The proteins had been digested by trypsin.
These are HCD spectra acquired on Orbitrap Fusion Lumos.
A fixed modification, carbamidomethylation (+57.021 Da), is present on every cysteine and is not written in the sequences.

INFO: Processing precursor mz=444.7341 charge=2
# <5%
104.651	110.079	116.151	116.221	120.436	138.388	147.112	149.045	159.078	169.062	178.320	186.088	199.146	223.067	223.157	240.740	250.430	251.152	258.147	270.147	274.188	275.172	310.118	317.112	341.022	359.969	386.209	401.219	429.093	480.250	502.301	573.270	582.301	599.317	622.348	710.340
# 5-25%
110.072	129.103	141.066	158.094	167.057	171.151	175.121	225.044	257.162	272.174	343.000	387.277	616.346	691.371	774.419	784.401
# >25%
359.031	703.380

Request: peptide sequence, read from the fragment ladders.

The uncharged mass of the precursor at m/z 444.7341 (2+) is 887.454 Da.

With water plus a proton (19.018) as the starting point, the y ladder from the C-terminus reads:
y1 175.121: +156.103 = R
y2 274.188: +99.067 = V
y3 387.277: +113.089 = L/I
y4 502.301: +115.024 = D
y5 616.346: +114.045 = N
y6 703.380: +87.034 = S
y7 774.419: +71.039 = A
Whole peptide (MH+) minus the last y ion: 114.04 = N

It matches NASNDIVR, which is 887.446 Da by calculation. The steps do not tell L from I, so the letters chosen there are not shown by the ladders.

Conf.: almost certain
Peak annotations: 158.09 = a2; 169.06 = b2-NH3; 175.12 = y1; 186.09 = b2; 257.16 = y2-NH3; 274.19 = y2; 317.11 = int SND; 387.28 = y3; 502.30 = y4; 599.32 = y5-NH3; 616.35 = y5; 703.38 = y6; 774.42 = y7